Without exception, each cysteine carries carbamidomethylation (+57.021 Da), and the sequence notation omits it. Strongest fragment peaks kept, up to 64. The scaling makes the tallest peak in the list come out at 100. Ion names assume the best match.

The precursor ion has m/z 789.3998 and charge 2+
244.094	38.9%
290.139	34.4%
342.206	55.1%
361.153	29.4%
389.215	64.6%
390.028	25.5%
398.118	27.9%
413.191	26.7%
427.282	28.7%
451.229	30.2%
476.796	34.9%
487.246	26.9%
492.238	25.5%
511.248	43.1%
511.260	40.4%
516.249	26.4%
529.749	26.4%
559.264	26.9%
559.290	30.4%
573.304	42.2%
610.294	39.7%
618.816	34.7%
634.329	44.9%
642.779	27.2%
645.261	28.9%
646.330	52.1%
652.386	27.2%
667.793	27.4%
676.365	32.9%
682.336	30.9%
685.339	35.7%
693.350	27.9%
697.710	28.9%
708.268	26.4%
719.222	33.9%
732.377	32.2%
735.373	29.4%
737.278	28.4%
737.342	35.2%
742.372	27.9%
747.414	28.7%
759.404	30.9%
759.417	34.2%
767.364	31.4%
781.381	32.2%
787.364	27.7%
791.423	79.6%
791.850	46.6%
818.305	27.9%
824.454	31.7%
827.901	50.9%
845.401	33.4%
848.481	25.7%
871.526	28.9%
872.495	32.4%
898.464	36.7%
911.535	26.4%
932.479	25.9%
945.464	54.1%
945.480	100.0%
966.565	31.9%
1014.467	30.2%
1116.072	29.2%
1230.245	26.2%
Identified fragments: b3 = 342.206, y3 = 389.215, b4-H2O = 487.246, y10-NH3++ = 610.294, y10++ = 618.816, y5 = 646.330, y11-NH3++ = 667.793, y6 = 759.417, b8 = 932.479, y8 = 945.480
Top candidate: LLDYQGELWAVDR
Posterior probability: 0.65
Other contenders: something else, 0.35
Observed mass: 1576.785 Da

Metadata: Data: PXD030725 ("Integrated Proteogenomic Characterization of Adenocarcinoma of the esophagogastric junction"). The sample originates from Homo sapiens. Conditions of this sample: material: esophagogastric junction tissue. The enzyme used for digestion was trypsin. Run on autoflex.